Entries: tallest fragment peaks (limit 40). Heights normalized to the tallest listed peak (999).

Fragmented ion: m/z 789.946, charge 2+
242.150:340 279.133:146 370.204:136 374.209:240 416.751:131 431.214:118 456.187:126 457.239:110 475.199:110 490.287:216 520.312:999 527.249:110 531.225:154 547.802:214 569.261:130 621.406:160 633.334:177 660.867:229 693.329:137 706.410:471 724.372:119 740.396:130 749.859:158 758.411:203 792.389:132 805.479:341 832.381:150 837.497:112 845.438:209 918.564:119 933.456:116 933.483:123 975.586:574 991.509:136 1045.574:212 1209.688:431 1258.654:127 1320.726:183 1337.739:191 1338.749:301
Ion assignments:
b2: 242.150
b3: 370.204
internal-PYL: 374.209
b4: 457.239
y4: 520.312
y12-17^2+: 660.867
y6: 706.410
y7: 805.479
y8: 918.564
y9: 975.586
y11: 1209.688
y12-17: 1320.726
y12: 1337.739
y12 13C: 1338.749
Peptide call: IQQSFGLVSVPYLK
How sure: 0.99
Modified residues: none | Elemental formula: C75H119N17O20 | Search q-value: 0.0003 | Neutral mass: 1577.877 Da

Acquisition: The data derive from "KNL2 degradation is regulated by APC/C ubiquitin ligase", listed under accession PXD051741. The sample analysed here came from Arabidopsis thaliana. Sample conditions: extract: IgG bead affinity purification, in-gel tryptic digest. Proteins were proteolysed with trypsin. These spectra were measured on maXis.